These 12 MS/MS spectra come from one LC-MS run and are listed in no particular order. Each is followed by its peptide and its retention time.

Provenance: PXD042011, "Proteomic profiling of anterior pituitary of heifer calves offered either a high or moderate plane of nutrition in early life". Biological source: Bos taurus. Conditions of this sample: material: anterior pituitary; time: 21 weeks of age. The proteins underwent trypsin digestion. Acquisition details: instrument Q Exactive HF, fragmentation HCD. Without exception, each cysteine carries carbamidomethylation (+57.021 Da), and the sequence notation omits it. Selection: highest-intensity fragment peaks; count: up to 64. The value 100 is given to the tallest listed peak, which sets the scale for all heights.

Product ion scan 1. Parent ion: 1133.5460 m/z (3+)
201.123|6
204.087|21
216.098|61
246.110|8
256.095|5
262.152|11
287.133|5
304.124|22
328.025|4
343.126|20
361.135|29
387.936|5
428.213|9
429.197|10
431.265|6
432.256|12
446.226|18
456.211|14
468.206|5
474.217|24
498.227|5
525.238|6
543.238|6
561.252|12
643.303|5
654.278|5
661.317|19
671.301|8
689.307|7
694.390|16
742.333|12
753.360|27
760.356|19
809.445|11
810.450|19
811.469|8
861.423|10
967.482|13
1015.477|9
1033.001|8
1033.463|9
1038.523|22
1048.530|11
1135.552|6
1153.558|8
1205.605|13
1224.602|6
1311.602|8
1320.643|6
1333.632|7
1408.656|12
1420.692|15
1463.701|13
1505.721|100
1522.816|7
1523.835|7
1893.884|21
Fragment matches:
  262.152 y2 +SR
  432.256 y4 +GI
  694.390 y6 +YV
  967.482 y9 +GTD
  1038.523 y10 +A
  1153.558 y11 +D
  1224.602 y12 +A
  1311.602 y13 +S
  1408.656 y14 +P
  1505.721 y15 +P
  753.360 y15^2
  1033.001 y20^2
  246.110 b3 +SGT
  361.135 b4 +D
  474.217 b5 +L
  561.252 b6 +S
  689.307 b7 +Q
  760.356 b8 +A
  1033.463 b11 +SSV
  1893.884 b19
  1135.552 y11-H2O
  343.126 b4-H2O
  456.211 b5-H2O
  543.238 b6-H2O
  671.301 b7-H2O
  742.333 b8-H2O
  1015.477 b11-H2O
  446.226 a5
  661.317 a7
  201.123 int LS
  216.098 int SQ
  287.133 int SQA
  468.206 int PPSAD
Candidate: SGTDLSQASSVTVTSQKTDPPSADAGTDYVGISR, probability 0.99
Elution time: 48.7 minutes

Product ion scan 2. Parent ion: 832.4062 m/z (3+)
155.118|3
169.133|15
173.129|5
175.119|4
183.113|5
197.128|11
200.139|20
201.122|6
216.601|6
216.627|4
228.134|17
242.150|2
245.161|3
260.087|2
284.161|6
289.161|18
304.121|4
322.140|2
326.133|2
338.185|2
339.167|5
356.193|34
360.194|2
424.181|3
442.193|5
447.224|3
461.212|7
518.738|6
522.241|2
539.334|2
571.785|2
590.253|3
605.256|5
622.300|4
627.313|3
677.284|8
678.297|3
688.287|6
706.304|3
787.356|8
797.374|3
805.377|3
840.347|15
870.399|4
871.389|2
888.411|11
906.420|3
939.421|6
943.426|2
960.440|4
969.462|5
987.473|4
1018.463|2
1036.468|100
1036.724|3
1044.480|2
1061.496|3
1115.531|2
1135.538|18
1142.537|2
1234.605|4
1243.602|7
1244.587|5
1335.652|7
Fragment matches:
  175.119 y1 +R
  289.161 y3 +GG
  461.212 y5 +GD
  590.253 y6 +E
  677.284 y7 +S
  840.347 y8 +Y
  939.421 y9 +V
  1036.468 y10 +P
  518.738 y10^2
  1135.538 y11 +V
  1234.605 y12 +V
  1335.652 y13 +T
  228.134 b2 +NL
  356.193 b3 +Q
  797.374 b7
  960.440 b8 +Y
  1061.496 b9 +T
  1018.463 y10-H2O
  338.185 b3-H2O
  339.167 b3-NH3
  1142.537 b10-H2O
  1243.602 b11-H2O
  1244.587 b11-NH3
  200.139 a2
  169.133 int VP-CO
  173.129 int TV-CO
  183.113 int TV-H2O
  197.128 int VP
  201.122 int TV
  242.150 int LQ
  360.194 int PVY
  442.193 int QPDT
  447.224 int PVYS
  605.256 int PDTQY
  706.304 int PDTQYT
Candidate: NLQPDTQYTVTVVPVYSEGDGGR, probability 0.99
Elution time: 65.2 minutes

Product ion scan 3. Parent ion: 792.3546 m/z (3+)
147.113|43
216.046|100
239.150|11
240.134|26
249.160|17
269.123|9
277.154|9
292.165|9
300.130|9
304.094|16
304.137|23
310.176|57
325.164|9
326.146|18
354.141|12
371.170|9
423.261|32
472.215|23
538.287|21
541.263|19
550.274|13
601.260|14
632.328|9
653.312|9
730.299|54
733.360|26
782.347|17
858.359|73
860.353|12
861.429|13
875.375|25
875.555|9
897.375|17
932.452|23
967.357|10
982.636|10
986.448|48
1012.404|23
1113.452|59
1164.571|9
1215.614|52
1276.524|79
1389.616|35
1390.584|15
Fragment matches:
  147.113 y1 +K
  310.176 y2 +Y
  423.261 y3 +I
  538.287 y4 +D
  653.312 y5 +D
  782.347 y6 +E
  897.375 y7 +D
  1012.404 y8 +D
  1113.452 y9 +T
  1276.524 y10 +Y
  1389.616 y11 +L
  472.215 b4
  601.260 b5 +E
  730.299 b6 +E
  858.359 b7 +Q
  986.448 b8 +K
  550.274 b9^2 +L
  292.165 y2-H2O
  269.123 b2-NH3
  541.263 b9-H2O^2
  249.160 int LY-CO
  277.154 int LY
Candidate: ERADEEQKLYTDDEDDIYK, probability 0.99
Elution time: 32.4 minutes

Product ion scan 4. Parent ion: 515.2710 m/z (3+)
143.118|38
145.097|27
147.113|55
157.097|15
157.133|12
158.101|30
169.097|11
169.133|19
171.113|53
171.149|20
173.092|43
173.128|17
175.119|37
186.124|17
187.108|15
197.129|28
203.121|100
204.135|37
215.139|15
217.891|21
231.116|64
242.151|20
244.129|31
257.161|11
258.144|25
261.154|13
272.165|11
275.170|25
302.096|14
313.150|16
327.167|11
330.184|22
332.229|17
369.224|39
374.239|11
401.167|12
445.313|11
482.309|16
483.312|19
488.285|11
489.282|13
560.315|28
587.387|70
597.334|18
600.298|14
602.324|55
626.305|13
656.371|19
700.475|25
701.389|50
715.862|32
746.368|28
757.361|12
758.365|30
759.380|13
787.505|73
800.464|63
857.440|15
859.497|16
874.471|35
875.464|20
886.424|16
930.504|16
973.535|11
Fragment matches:
  147.113 y1 +K
  275.170 y2 +Q
  374.239 y3 +V
  488.285 y4 +N
  746.368 y6 +EE
  874.471 y7 +K
  973.535 y8 +V
  715.862 y13^2
  171.113 b2 +LG
  257.161 y2-H2O
  258.144 y2-NH3
  600.298 y5-NH3
  857.440 y7-NH3
  626.305 b12-H2O^2
  143.118 a2
  302.096 int DDA
  401.167 int VDDA
Candidate: LGVDDAVKEENVQK, probability 0.99
Elution time: 25.8 minutes

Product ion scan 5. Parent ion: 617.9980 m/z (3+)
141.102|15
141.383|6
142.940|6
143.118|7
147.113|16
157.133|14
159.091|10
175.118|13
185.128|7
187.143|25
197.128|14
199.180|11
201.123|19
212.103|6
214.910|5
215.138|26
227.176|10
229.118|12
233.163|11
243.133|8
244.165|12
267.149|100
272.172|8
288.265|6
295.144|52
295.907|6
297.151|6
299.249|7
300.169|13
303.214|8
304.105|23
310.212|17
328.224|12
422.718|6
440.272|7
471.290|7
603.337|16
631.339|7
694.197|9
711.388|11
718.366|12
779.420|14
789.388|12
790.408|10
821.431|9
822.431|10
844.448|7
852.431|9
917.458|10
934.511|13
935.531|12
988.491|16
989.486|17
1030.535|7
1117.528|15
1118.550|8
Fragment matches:
  147.113 y1 +K
  303.214 y2 +R
  440.272 y3 +H
  603.337 y4 +Y
  718.366 y5 +D
  789.388 y6 +A
  917.458 y7 +Q
  988.491 y8 +A
  1117.528 y9 +E
  779.420 y13^2
  295.144 b2 +FF
  935.531 b8
  844.448 b14-H2O^2
  267.149 a2
  310.212 int ITL-H2O
  328.224 int ITL
  989.486 y8+i
Candidate: FFITLLEAQADYHRK, probability 0.99
Elution time: 70.6 minutes

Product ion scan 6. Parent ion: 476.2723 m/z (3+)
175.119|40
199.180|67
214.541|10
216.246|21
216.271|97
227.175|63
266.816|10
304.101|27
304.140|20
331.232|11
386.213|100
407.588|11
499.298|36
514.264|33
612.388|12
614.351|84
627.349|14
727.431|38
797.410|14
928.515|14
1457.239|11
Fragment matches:
  175.119 y1 +R
  386.213 y3 +PN
  499.298 y4 +L
  612.388 y5 +L
  514.264 b4
  627.349 b5 +I
  928.515 b8 +TSL
  797.410 b7-H2O
Candidate: DRIEITSLLPNR, probability 0.99
Elution time: 63.7 minutes

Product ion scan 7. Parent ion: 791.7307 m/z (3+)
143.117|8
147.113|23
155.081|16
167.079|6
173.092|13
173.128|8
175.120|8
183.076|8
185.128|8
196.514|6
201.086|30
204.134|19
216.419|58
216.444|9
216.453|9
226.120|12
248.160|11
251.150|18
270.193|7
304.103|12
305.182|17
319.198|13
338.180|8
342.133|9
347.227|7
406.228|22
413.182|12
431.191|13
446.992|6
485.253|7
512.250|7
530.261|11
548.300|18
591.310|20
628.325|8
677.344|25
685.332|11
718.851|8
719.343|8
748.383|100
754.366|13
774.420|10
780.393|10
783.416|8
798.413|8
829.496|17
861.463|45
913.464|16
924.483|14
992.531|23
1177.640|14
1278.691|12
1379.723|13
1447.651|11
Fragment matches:
  147.113 y1 +K
  248.160 y2 +T
  319.198 y3 +A
  548.300 y5 +TQ
  677.344 y6 +E
  748.383 y7 +A
  861.463 y8 +I
  1447.651 y13
  913.464 y16^2 +HLK
  201.086 b2 +EA
  685.332 b6
  798.413 b7 +L
  183.076 b2-H2O
  431.191 b4-H2O
  530.261 b5-H2O
  780.393 b7-H2O
  173.092 a2
  185.128 int IA
  251.150 int HL
  338.180 int TVH
  485.253 int FTVH
Candidate: EAFTVHLKPDENMIAETQATK, probability 0.99
Elution time: 52.4 minutes

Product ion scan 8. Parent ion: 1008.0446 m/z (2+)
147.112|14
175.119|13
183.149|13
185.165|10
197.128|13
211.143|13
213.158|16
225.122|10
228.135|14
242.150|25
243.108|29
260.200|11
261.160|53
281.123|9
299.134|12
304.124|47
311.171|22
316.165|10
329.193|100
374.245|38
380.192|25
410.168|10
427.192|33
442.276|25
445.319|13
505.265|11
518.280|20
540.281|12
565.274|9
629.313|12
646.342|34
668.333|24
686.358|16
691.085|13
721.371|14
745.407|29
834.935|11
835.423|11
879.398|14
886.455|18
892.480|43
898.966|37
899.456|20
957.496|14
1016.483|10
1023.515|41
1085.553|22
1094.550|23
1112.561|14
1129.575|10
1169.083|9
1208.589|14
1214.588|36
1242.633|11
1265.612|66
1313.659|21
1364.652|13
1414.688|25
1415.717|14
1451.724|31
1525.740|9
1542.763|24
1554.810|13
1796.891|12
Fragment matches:
  175.119 y1 +R
  329.193 y3 +PG
  442.276 y4 +I
  686.358 y6 +ED
  886.455 y8 +SL
  957.496 y9 +A
  1085.553 y10 +Q
  1214.588 y11 +E
  1313.659 y12 +V
  1542.763 y14 +QT
  261.160 b2 +LF
  374.245 b3 +L
  540.281 y5-NH3
  668.333 y6-H2O
  1525.740 y14-NH3
Candidate: LFLVQTVEQASLEDIPGR, probability 0.99
Probably mixed in: EIHHSFQHLLQALNQPSNQLQLSVGNAMFVQEELK (4+), giving y1 147.112, b3 380.192, y4 518.280, y5 646.342, y6 745.407, y7 892.480, y8 1023.515, y9 1094.550, y10 1208.589, b10 1242.633, y11 1265.612, b13 1554.810
Elution time: 92.9 minutes

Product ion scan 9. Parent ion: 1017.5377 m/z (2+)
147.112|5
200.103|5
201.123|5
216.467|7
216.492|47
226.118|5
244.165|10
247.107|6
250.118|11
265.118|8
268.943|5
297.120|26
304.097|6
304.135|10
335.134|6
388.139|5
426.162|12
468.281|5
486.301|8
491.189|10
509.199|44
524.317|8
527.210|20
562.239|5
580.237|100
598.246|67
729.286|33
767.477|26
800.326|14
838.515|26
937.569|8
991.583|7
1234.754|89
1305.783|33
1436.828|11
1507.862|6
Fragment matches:
  147.112 y1 +K
  244.165 y2 +P
  486.301 y4 +NK
  767.477 y7 +PAL
  838.515 y8 +A
  1234.754 y12
  1305.783 y13 +A
  1436.828 y14 +M
  1507.862 y15 +A
  297.120 b3 +[Gln->pyro-Glu]-QGQ
  426.162 b4 +E
  527.210 b5 +T
  598.246 b6 +A
  729.286 b7 +M
  800.326 b8 +A
  509.199 b5-H2O
  580.237 b6-H2O
  201.123 int SL
  304.135 int TAM
  468.281 int PSLVA
  524.317 int PALNK
Candidate: [Gln->pyro-Glu]-QGQETAMAPSLVAPALNKPK, probability 0.99
Elution time: 60.0 minutes

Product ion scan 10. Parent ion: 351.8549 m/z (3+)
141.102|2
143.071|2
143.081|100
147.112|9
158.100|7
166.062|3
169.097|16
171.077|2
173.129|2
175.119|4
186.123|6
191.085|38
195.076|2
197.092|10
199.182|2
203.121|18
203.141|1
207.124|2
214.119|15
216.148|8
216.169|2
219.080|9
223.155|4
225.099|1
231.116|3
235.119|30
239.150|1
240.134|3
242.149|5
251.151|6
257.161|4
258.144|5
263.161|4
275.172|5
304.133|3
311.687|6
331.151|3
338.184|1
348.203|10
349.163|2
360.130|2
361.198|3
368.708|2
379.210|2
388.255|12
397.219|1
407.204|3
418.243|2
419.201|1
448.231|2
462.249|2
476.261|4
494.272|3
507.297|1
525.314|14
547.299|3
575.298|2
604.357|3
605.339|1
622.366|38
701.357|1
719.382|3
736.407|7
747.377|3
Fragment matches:
  147.112 y1 +K
  275.172 y2 +Q
  388.255 y3 +I
  525.314 y4 +H
  263.161 y4^2
  622.366 y5 +P
  311.687 y5^2
  736.407 y6 +N
  368.708 y6^2
  418.243 y7^2 +V
  219.080 b2 +SM
  257.161 y2-H2O
  258.144 y2-NH3
  605.339 y5-NH3
  719.382 y6-NH3
  191.085 a2
  348.203 int PHI
  349.163 int NPH
  379.210 int HIQ
  448.231 int VNPH
  462.249 int NPHI
  476.261 int PHIQ
Candidate: SMVNPHIQK, probability 0.99
Elution time: 15.8 minutes

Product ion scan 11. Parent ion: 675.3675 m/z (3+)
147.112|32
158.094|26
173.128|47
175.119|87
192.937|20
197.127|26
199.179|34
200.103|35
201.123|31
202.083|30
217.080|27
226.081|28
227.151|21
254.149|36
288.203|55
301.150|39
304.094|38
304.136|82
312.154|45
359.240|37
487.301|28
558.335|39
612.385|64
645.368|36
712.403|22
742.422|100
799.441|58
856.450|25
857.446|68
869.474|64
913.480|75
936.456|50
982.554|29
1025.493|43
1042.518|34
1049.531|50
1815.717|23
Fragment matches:
  175.119 y1 +R
  359.240 y3 +LA
  487.301 y4 +Q
  558.335 y5 +A
  645.368 y6 +S
  742.422 y7 +P
  799.441 y8 +G
  913.480 y9 +N
  1042.518 y10 +E
  612.385 b5
  869.474 b7 +EQ
  982.554 b8 +L
  158.094 y1-NH3
  1025.493 y10-NH3
  200.103 int AQ
Candidate: IRTLQEQLENGPSAQLAR, probability 0.99
Elution time: 47.7 minutes

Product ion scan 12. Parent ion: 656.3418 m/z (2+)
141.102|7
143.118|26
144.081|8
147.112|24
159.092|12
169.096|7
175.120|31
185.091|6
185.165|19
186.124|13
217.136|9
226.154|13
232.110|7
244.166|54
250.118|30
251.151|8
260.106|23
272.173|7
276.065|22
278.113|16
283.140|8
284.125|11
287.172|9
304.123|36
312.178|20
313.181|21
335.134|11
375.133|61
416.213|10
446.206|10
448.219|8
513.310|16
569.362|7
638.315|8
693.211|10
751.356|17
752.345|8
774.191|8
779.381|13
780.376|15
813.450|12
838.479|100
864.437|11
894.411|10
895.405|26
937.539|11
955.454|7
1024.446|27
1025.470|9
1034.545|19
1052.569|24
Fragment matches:
  175.120 y1 +R
  272.173 y2 +P
  513.310 y4 +QL
  838.479 y7 +PLD
  937.539 y8 +V
  1052.569 y9 +D
  260.106 b2 +VC
  375.133 b3 +D
  1034.545 y9-H2O
  232.110 a2
Candidate: VCDVPLDQLPR, probability 0.99
Elution time: 51.9 minutes